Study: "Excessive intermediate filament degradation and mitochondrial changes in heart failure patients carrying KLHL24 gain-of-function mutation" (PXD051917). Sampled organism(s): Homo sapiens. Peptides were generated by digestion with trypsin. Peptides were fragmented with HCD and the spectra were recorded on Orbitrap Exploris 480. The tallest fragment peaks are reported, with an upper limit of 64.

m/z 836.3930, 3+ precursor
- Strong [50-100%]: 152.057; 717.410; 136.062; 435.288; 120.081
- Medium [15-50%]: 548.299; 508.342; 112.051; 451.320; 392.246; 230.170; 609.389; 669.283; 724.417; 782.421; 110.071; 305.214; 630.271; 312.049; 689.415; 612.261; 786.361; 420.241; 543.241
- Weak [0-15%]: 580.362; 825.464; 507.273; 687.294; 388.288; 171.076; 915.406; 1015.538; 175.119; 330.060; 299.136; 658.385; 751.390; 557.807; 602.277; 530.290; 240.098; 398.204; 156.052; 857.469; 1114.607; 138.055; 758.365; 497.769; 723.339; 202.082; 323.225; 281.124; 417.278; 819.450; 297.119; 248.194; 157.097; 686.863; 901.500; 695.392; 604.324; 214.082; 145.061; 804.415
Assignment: (+304.21)-SC(+47.98)SGVEFSTSGSSNTDTGK(+304.21) - 90%
Mass error: -2.2 ppm
Share of listed intensity explained: 35%
Bonds covered: 11 of 18
Organism: Homo sapiens
Residues the ladder does not order: F7-N14
Assigned peaks:
mz,ion
120.081,imm. F
305.214,tag ion
392.246,b1
451.320,y1
508.342,y2
543.241,b2
602.277,a3
609.389,y3
612.261,b3-H2O
630.271,b3
669.283,b4-H2O
687.294,b4
724.417,y4
758.365,a5
786.361,b5
825.464,y5
915.406,b6